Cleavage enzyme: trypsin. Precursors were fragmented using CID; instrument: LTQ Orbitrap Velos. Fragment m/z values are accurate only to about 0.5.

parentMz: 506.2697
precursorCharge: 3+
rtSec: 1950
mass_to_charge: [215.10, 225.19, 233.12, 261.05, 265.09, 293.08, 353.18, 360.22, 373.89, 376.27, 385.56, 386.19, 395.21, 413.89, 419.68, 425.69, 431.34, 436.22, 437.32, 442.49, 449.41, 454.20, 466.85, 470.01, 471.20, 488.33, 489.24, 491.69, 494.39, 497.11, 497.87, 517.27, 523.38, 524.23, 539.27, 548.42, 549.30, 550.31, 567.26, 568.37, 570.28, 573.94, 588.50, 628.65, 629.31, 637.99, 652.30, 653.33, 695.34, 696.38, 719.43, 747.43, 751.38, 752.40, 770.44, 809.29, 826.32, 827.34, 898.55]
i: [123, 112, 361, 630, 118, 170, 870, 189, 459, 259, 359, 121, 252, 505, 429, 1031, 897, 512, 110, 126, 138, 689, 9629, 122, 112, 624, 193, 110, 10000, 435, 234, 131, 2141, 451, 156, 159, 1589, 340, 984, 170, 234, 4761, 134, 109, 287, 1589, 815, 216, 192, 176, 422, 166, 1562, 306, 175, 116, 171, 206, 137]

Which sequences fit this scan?
ELQTIADSADAVKR
Posterior probability: 0.99

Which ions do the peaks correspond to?
- 353.18: b3-18
- 373.89: y7^2+
- 425.69: y12^3+
- 431.34: y8^2+
- 454.20: b4-18
- 466.85: y9^2+
- 523.38: y10^2+
- 549.30: b11-18^2+
- 567.26: b5-18
- 568.37: b5-18 13C
- 570.28: y5-18
- 573.94: y11^2+
- 637.99: y12^2+

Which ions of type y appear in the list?
y7, y8, y9, y10, y11 and y12.

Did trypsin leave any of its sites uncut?
Missed sites: 1, after K13.